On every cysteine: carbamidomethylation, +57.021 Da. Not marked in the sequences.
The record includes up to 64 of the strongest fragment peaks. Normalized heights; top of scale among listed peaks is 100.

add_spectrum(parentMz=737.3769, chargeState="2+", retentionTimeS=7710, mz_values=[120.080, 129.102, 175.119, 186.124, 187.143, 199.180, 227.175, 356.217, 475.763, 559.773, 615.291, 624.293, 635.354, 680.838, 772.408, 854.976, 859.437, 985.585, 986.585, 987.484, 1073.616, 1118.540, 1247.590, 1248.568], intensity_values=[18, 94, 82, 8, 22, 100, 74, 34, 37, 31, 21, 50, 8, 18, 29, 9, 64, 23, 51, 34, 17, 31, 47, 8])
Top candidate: LLEMQSHEFLAR (confidence 99%)
Modified residues: none
Elemental formula: C65H104N18O19S
Theoretical neutral mass: 1472.7446 Da
Precursor mass error: -3.6 ppm
Bonds covered: 7 of 11
Protein match: Cell division protein ZapE (zapE, Q88NA0)
Organism: Pseudomonas putida
Peak assignments: F immonium at 120.080, y(1) at 175.119, a(2) at 199.180, b(2) at 227.175, b(3) at 356.217, y(9)^2 at 559.773, y(10)-18^2 at 615.291, y(10)^2 at 624.293, y(5) at 635.354, y(11)^2 at 680.838, y(6) at 772.408, y(7) at 859.437, y(9) at 1118.540, y(10) at 1247.590

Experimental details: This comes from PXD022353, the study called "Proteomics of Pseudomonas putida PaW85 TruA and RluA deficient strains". The sample originates from Pseudomonas putida KT2440. Enzyme used for proteolysis: trypsin. For these measurements the instrument was LTQ Orbitrap XL.